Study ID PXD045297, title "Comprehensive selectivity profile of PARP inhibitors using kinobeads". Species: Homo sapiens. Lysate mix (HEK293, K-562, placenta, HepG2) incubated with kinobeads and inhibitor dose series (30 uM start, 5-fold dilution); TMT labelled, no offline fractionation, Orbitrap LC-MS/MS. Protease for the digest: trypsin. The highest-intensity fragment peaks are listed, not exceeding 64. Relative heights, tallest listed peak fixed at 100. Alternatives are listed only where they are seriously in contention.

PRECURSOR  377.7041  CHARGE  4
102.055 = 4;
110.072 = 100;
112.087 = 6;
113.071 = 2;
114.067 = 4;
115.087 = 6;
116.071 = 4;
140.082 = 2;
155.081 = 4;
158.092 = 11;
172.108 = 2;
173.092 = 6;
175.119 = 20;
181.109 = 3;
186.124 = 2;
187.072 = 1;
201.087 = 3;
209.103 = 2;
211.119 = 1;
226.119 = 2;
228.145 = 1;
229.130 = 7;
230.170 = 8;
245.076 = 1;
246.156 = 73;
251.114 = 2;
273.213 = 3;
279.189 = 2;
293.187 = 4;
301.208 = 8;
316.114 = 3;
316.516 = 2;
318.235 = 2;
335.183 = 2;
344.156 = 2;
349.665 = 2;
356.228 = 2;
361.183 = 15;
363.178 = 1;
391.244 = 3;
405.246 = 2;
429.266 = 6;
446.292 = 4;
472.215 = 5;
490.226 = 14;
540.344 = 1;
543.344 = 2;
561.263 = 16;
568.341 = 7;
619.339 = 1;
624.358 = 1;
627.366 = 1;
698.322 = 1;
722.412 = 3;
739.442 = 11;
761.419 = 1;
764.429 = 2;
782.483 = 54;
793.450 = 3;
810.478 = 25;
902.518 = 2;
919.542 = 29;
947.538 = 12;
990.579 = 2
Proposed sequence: (+229.16)-AQRPGAHAEDAR (99%)
Modifications: a TMT 6/10/11-plex tag on the N-terminus; Chemical formula: C59[13C]4H103N22[15N]O20; Calculated mass: 1506.7854 Da; Matched intensity: 90%; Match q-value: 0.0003; Protein match: Tyrosine-protein phosphatase non-receptor type 18 (PTPN18, Q99952); Position in protein: 396-407; Organism: Homo sapiens; Precursor neutral mass: 1506.787 Da
What each peak is: 102.055 imm E, 110.072 imm H, 112.087 imm R-NH3, 155.081 internal PG, 158.092 y(1)-NH3, 173.092 internal AE-CO, 175.119 y(1), 181.109 internal AH-CO, 187.072 internal DA, 201.087 internal AE, 209.103 internal AH, 226.119 internal PGA, 228.145 y(2)-H2O, 229.130 y(2)-NH3, 230.170 intact tag, 245.076 internal ED, 246.156 y(2), 273.213 a(1), 293.187 b(3) 2+, 301.208 b(1), 316.114 internal AED, 316.516 b(7) 3+, 344.156 y(3)-NH3, 349.665 y(6) 2+, 361.183 y(3), 363.178 internal PGAH, 429.266 b(2), 472.215 y(4)-H2O, 490.226 y(4), 561.263 y(5), 568.341 b(3)-NH3, 698.322 y(6), 722.412 b(5)-NH3, 739.442 b(5), 782.483 a(6), 793.450 b(6)-NH3, 810.478 b(6), 919.542 a(7), 947.538 b(7)